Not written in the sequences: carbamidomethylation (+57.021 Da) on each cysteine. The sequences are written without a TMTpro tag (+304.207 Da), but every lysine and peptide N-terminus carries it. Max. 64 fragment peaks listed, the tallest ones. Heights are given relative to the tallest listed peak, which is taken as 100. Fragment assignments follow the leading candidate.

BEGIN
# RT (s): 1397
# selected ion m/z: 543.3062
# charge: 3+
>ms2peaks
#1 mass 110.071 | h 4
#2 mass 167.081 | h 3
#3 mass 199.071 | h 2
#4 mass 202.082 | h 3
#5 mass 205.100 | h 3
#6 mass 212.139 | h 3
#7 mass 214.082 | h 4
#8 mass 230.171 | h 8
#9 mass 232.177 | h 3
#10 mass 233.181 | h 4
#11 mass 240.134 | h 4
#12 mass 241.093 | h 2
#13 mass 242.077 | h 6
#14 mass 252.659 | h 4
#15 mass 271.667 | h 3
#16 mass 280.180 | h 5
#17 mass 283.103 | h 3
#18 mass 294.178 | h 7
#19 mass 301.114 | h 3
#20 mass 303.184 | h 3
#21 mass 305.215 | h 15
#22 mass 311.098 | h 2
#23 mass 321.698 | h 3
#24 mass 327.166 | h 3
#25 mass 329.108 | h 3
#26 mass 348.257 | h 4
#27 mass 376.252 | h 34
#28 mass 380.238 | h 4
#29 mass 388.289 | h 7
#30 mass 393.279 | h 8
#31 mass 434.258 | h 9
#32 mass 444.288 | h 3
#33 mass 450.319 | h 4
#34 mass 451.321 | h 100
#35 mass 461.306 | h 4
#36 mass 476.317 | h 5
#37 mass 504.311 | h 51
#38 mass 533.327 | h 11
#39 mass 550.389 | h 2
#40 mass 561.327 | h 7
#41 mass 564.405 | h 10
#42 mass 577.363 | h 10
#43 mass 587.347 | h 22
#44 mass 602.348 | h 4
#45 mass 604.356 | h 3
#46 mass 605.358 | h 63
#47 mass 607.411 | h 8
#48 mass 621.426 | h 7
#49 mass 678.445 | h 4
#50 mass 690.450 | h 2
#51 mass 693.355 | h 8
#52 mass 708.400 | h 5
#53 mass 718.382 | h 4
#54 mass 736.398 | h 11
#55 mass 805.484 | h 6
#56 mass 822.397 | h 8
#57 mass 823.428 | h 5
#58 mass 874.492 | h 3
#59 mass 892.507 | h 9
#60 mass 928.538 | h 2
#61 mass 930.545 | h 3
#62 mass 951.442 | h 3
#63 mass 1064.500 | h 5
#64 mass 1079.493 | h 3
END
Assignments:
451.321 y1
564.405 y2
621.426 y3
892.507 y6
376.252 b1
504.311 b2
605.358 b3
736.398 b4
823.428 b5
1064.500 b8
690.450 y4-H2O
874.492 y6-H2O
587.347 b3-H2O
718.382 b4-H2O
348.257 a1
476.317 a2
577.363 a3
708.400 a4
242.077 int(N(-17.03)SG)
329.108 int(SN(-17.03)SG)
305.215 whole tag
Interpretation: AQTMSN(-17.03)SGIK
Confidence: medium
Also possible: none

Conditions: In terms of species, the sample is from Homo sapiens. Digestion of the proteins employed trypsin. Fragmentation was done with HCD.